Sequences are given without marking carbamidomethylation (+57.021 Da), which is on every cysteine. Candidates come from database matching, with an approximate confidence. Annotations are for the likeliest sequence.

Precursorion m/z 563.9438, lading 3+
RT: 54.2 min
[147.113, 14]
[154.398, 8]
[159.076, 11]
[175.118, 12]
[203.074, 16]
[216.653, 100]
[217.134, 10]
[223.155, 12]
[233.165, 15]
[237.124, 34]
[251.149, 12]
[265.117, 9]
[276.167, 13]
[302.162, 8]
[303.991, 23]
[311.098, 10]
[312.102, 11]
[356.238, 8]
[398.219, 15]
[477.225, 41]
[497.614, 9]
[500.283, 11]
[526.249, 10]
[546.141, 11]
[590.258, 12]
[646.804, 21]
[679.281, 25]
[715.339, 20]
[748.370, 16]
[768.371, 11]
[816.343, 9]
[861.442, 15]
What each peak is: y1 175.12, y2 276.17, y5 679.28, y6 816.34, y9^2+ 590.26, y10^2+ 646.80, y11^2+ 715.34, y11^3+ 477.23, y12^3+ 526.25, b3 398.22, a2 233.17
Peptide call: IFHLSYLHNCETR (confidence 99%)
PTMs: only the fixed ones | Error: +0.2 ppm | Bond coverage: 8 of 12 | Neutral mass: 1688.810 Da | Order not fixed by the main ion series: S5-L7, N9-E11

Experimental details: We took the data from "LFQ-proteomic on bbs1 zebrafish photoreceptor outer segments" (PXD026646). The sample was prepared from Danio rerio. Recorded for this sample: material: photoreceptor outer segments (retina); genotype: bbs1 knockout; time: adult, 5 months; extract: sucrose gradient enriched outer segments. Enzyme: trypsin. Acquisition details: instrument Q Exactive HF, fragmentation HCD.